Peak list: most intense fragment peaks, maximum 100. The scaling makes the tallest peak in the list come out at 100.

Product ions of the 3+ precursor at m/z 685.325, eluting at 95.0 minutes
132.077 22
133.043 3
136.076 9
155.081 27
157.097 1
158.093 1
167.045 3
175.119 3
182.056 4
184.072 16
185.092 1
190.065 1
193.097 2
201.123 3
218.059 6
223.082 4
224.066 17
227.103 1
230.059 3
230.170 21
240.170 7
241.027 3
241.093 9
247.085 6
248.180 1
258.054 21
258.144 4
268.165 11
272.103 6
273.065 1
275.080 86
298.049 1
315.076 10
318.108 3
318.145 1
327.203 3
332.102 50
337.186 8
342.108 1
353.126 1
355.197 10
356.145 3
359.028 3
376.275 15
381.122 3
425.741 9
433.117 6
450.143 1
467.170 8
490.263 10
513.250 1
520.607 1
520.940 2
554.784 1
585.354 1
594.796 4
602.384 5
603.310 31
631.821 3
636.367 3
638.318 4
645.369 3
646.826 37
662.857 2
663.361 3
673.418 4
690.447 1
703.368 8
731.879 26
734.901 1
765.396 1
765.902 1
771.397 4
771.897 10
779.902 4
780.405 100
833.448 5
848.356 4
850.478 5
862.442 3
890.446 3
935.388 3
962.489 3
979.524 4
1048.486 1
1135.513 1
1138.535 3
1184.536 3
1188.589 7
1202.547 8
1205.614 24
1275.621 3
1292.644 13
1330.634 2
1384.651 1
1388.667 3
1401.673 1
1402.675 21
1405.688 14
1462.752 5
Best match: NC[+57.0215]GYPGISPEEC[+57.0215]ASRK[+229.1629] (99%)
Modified residues: carbamidomethylation on C2, carbamidomethylation on C12 and a TMT 6/10/11-plex tag on K16 | Elemental formula: C82[13C]4H137N24[15N]O29S2 | Matched intensity: 73% | Measured neutral mass: 2052.953 Da | Order not fixed by the main ion series: N1-C2, A13-R15
Fragment ions:
| m/z | ion |
|---|---|
| 133.043 | Imm-C(cam) |
| 136.076 | Imm-Y |
| 155.081 | int PG |
| 157.097 | int SP-28 |
| 185.092 | int SP |
| 190.065 | int C[+57.0215]G-28 |
| 201.123 | int IS |
| 218.059 | int C[+57.0215]G |
| 227.103 | int PE |
| 230.170 | cleaved tag |
| 247.085 | a2 |
| 258.054 | b2-17 |
| 258.144 | int GIS |
| 268.165 | int PGI |
| 275.080 | b2 |
| 315.076 | b3-17 |
| 318.145 | int GYP |
| 332.102 | b3 |
| 355.197 | int PGIS |
| 356.145 | int PEE |
| 376.275 | y1 |
| 381.122 | int C[+57.0215]GY |
| 425.741 | y5^2 |
| 490.263 | y6^2 |
| 554.784 | y7^2 |
| 594.796 | y8-17^2 |
| 602.384 | y3-17 |
| 603.310 | y8^2 |
| 638.318 | y9-17^2 |
| 646.826 | y9^2 |
| 673.418 | y4-17 |
| 690.447 | y4 |
| 703.368 | y10^2 |
| 731.879 | y11^2 |
| 771.397 | y12-18^2 |
| 771.897 | y12-17^2 |
| 780.405 | y12^2 |
| 833.448 | y5-17 |
| 850.478 | y5 |
| 890.446 | y14^2 |
| 962.489 | y6-17 |
| 979.524 | y6 |
| 1188.589 | y8-17 |
| 1205.614 | y8 |
| 1275.621 | y9-17 |
| 1292.644 | y9 |
| 1462.752 | y11 |

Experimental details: Sample origin: Homo sapiens. The sample: material: lung tissue; clinical group: never-smoker lung adenocarcinoma without EGFR or ALK alteration; extract: tryptic peptides, high-pH reversed-phase fraction, global proteome; fraction: 10. Digestion: trypsin. MS instrument: Q Exactive | fragmentation: HCD.